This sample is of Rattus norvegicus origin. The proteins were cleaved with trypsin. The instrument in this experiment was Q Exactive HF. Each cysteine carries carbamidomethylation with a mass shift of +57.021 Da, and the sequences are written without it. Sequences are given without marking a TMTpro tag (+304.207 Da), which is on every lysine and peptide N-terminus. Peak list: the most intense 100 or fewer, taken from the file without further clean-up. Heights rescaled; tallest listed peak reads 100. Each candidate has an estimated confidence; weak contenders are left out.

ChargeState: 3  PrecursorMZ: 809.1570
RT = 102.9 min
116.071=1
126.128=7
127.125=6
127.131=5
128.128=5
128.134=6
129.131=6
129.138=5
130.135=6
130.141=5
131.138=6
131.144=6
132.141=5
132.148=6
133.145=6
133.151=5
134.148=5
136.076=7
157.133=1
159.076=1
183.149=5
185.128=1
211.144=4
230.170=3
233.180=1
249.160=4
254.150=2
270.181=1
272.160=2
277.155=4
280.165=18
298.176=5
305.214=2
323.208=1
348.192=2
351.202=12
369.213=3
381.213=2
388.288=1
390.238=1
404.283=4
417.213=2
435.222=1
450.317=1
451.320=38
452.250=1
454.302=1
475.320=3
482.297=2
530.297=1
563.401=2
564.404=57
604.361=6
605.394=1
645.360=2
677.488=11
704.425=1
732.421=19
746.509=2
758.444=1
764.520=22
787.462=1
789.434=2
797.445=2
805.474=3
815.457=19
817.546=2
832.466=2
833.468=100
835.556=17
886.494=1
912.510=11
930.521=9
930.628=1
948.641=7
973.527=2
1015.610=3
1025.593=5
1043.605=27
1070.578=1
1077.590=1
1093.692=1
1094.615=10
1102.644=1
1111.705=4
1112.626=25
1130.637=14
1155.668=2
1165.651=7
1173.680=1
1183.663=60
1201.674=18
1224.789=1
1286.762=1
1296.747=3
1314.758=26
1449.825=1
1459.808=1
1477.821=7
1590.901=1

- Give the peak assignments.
  451.320 -> y1; 564.404 -> y2; 677.488 -> y3; 764.520 -> y4; 835.556 -> y5; 948.641 -> y6; 1111.705 -> y7; 1224.789 -> y8; 404.283 -> b1; 475.320 -> b2; 604.361 -> b3; 732.421 -> b4; 833.468 -> b5; 930.521 -> b6; 1043.605 -> b7; 1130.637 -> b8; 1201.674 -> b9; 1314.758 -> b10; 1477.821 -> b11; 1590.901 -> b12; 746.509 -> y4-H2O; 817.546 -> y5-H2O; 930.628 -> y6-H2O; 1093.692 -> y7-H2O; 815.457 -> b5-H2O; 912.510 -> b6-H2O; 1025.593 -> b7-H2O; 1112.626 -> b8-H2O; 1183.663 -> b9-H2O; 1296.747 -> b10-H2O; 1459.808 -> b11-H2O; 704.425 -> a4; 805.474 -> a5; 1015.610 -> a7; 1102.644 -> a8; 1173.680 -> a9; 1286.762 -> a10; 1449.825 -> a11; 157.133 -> internal AL-CO; 159.076 -> internal SA; 183.149 -> internal PL-CO; 185.128 -> internal AL; 211.144 -> internal PL; 249.160 -> internal LY-CO; 254.150 -> internal LSA-H2O; 272.160 -> internal LSA; 277.155 -> internal LY; 280.165 -> internal PLS-H2O; 298.176 -> internal PLS; 348.192 -> internal ALY; 369.213 -> internal PLSA; 390.238 -> internal LYL; 435.222 -> internal SALY; 482.297 -> internal PLSAL; 645.360 -> internal PLSALY; 136.076 -> imm Y; 305.214 -> cleaved tag; 126.128 -> tag reporter; 127.125 -> tag reporter; 127.131 -> tag reporter; 128.128 -> tag reporter; 128.134 -> tag reporter; 129.131 -> tag reporter; 129.138 -> tag reporter; 130.135 -> tag reporter; 130.141 -> tag reporter; 131.138 -> tag reporter; 131.144 -> tag reporter; 132.141 -> tag reporter; 132.148 -> tag reporter; 133.145 -> tag reporter; 133.151 -> tag reporter; 134.148 -> tag reporter

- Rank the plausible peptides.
  VAEQTPLSALYLASLIK [99%]

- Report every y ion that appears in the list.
  y1, y2, y3, y4, y5, y6, y7 and y8.

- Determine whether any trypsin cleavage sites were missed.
  Zero.

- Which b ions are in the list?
  b1, b2, b3, b4, b5, b6, b7, b8, b9, b10, b11 and b12.